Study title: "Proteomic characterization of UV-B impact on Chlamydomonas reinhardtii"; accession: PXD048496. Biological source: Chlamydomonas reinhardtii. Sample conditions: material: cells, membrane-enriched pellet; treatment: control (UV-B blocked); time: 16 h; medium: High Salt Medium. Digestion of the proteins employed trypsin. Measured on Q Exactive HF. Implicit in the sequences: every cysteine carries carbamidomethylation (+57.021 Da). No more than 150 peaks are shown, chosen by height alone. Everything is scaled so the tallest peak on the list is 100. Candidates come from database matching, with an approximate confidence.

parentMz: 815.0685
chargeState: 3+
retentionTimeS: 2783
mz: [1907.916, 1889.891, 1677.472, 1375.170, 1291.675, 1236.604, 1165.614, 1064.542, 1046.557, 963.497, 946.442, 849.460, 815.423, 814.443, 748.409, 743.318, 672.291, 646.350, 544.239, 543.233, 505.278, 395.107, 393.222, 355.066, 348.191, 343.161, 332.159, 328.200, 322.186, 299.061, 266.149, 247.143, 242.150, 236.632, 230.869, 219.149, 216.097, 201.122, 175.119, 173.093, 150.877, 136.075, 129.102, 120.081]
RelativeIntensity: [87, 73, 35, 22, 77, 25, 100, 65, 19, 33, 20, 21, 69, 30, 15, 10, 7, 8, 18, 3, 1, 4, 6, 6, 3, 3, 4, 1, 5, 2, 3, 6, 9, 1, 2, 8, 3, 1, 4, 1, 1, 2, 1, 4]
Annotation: {"175.119": "y1 +R", "322.186": "y2 +F", "393.222": "y3 +A", "748.409": "y6 +NQL", "849.460": "y7 +T", "963.497": "y8 +N", "1064.542": "y9 +T", "1907.916": "y17", "247.143": "b2 +FV", "348.191": "b3 +T", "1889.891": "y17-18", "219.149": "a2", "173.093": "int. AT", "201.122": "int. VT", "216.097": "int. TN", "242.150": "int. QL", "266.149": "int. PPA", "332.159": "int. PAY", "544.239": "int. PPAYD", "120.081": "F immonium", "136.075": "Y immonium"}
Best candidate: FVTSTPPAYDQATTNTNQLAFR, probability 99%
Theoretical neutral mass: 2442.1816 Da
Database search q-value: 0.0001
Taxon: Chlamydomonas reinhardtii
Neutral mass: 2442.184 Da